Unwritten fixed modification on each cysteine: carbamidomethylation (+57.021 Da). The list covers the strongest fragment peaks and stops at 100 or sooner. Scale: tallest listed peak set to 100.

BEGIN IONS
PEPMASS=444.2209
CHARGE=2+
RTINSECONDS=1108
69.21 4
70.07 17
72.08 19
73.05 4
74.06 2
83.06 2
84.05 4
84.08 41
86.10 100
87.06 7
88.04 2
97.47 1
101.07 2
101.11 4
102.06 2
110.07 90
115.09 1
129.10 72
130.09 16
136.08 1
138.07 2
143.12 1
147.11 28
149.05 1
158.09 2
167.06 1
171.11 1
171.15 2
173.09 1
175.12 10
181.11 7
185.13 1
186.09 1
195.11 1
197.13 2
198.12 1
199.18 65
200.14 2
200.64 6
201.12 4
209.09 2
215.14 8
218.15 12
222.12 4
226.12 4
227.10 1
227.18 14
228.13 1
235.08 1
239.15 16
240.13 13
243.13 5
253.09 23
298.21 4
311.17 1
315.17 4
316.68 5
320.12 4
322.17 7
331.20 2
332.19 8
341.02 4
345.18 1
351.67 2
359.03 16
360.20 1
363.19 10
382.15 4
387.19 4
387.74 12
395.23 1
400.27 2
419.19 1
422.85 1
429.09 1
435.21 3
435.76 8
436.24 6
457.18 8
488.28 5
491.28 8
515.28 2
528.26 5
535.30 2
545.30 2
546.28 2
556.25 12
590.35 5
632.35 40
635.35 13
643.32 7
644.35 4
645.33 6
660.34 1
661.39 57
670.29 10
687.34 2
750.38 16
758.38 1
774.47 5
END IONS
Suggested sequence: HDFGVNAK
Posterior probability: 99%
Modifications: none
Formula: C39H58N12O12
Theoretical neutral mass: 886.4297 Da
Precursor error: -2.8 ppm
Intensity explained: 43%
Backbone bonds with an ion: 7 of 7
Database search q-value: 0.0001
Matched peaks: imm H 110.07 | y1-H2O 129.10 | imm K-NH3 84.08 | y1 147.11 | b2 253.09 | imm V 72.08 | y7 750.38 | y1-NH3 130.09 | y6 635.35 | y2 218.15 | b5 556.25 | b6 670.29 | y3 332.19 | b4 457.18 | imm N 87.06 | a5 528.26 | y5 488.28 | int(DFG) 320.12 | y3-NH3 315.17 | y2-NH3 201.12 | b3-H2O 382.15 | imm K 101.11 | precursor-H2O²⁺ 435.21 | imm D 88.04 | y2-H2O 200.14 | int(DFGV) 419.19 | b2-H2O 235.08

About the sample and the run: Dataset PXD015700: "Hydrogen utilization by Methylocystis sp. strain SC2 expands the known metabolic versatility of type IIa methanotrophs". Species of origin: Methylocystis hydrogenophila. Recorded for this sample: strain: SC2; material: cells. Protein digestion was performed with trypsin. Measured on Q Exactive.